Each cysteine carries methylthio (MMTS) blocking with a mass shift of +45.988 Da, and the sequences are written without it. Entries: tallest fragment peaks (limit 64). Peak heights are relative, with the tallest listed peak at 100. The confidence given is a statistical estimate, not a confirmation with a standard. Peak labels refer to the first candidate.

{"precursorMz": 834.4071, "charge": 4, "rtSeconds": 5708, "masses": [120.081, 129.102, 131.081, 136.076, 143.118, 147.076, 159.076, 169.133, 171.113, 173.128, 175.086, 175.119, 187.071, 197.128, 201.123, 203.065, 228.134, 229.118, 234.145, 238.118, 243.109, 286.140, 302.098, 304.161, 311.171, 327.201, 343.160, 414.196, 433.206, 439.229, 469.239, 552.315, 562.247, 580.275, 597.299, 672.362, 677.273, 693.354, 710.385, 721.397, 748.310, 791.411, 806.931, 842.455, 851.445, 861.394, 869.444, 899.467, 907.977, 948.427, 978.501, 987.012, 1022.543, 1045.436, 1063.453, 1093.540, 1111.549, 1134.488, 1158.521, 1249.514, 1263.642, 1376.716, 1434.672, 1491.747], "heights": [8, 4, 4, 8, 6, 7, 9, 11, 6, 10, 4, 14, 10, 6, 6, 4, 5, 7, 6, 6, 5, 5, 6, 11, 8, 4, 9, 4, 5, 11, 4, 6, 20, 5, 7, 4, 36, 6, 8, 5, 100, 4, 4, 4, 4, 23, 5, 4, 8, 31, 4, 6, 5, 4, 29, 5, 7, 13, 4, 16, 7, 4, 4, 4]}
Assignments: 175.119 -> y1 +R; 304.161 -> y2 +E; 433.206 -> y3 +E; 562.247 -> y4 +E; 677.273 -> y5 +D; 748.310 -> y6 +A; 861.394 -> y7 +I; 948.427 -> y8 +S; 1063.453 -> y9 +D; 1134.488 -> y10 +A; 1249.514 -> y11 +D; 159.076 -> b2 +AS; 469.239 -> b5 +PVN; 597.299 -> b6 +Q; 710.385 -> b7 +I; 987.012 -> b21²⁺; 1045.436 -> y9-H2O; 238.118 -> b3-H2O; 580.275 -> b6-NH3; 693.354 -> b7-NH3; 978.501 -> b21-NH3²⁺; 131.081 -> a2; 228.134 -> a3; 143.118 -> internal IG-CO; 169.133 -> internal PV-CO; 171.113 -> internal IG; 173.128 -> internal VT-CO; 187.071 -> internal DA; 197.128 -> internal PV; 201.123 -> internal VT; 203.065 -> internal DS; 229.118 -> internal LD; 243.109 -> internal NQ; 286.140 -> internal GLD; 302.098 -> internal DAD; 311.171 -> internal PVN; 343.160 -> internal GGLD; 439.229 -> internal PVNQ; 552.315 -> internal PVNQI
Matches:
* ASPVNQIGLNNVHGVVTSAGGLDADSIADEEER, probability 99%
Chemical formula: C138H224N42O54 | Calculated mass: 3333.6073 Da | Share of listed intensity explained: 79% | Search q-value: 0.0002 | Neutral mass: 3333.599 Da | Specificity: one end was not made by the enzyme | Residues the ladder does not order: A1-S2, P3-N5, G8-G21

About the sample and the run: Sample origin: Marchantia polymorpha. Proteins were subjected to digestion with trypsin. Setup: Orbitrap Exploris 480, HCD.